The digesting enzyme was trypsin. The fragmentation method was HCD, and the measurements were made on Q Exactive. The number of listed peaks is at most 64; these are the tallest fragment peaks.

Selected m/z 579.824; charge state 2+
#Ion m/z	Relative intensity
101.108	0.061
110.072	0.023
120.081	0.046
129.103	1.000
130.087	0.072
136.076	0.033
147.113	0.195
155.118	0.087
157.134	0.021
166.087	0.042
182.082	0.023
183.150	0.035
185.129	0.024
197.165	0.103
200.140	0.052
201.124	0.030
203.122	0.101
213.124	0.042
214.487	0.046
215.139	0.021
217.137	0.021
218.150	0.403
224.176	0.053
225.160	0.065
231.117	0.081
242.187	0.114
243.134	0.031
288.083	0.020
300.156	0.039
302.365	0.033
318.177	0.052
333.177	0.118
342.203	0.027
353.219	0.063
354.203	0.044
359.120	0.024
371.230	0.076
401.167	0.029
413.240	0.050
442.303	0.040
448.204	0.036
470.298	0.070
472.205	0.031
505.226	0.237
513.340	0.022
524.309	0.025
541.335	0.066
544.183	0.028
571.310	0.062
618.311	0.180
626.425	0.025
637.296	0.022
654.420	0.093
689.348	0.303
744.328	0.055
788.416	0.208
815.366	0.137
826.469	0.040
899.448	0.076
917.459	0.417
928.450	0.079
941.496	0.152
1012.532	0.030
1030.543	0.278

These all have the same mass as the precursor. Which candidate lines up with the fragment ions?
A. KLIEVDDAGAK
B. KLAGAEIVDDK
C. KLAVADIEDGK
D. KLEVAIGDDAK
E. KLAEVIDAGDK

Candidate D. Compare the matched b and y ions: 7 for A, 6 for B, 6 for C, 18 for D and 9 for E.

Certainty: 99%
Peak identities:
- 101.11: a1
- 129.10: y1-18
- 130.09: y1-17
- 147.11: y1
- 157.13: internal-AI-28
- 185.13: internal-AI
- 200.14: y2-18
- 201.12: y2-17
- 215.14: internal-LE-28
- 218.15: y2
- 224.18: b2-18
- 225.16: b2-17
- 242.19: b2
- 243.13: internal-LE
- 288.08: internal-GDD
- 300.16: internal-EVA
- 333.18: y3
- 342.20: internal-LEV
- 353.22: b3-18
- 354.20: b3-17
- 359.12: internal-GDDA
- 371.23: b3
- 401.17: internal-IGDD
- 413.24: internal-LEVA
- 442.30: a4
- 448.20: y4
- 470.30: b4
- 505.23: y5
- 513.34: a5
- 524.31: b5-17
- 541.34: b5
- 571.31: precursor-17^2+
- 618.31: y6
- 626.43: a6
- 654.42: b6
- 689.35: y7
- 788.42: y8
- 826.47: b8
- 899.45: y9-18
- 917.46: y9
- 941.50: b9
- 1012.53: b10
- 1030.54: y10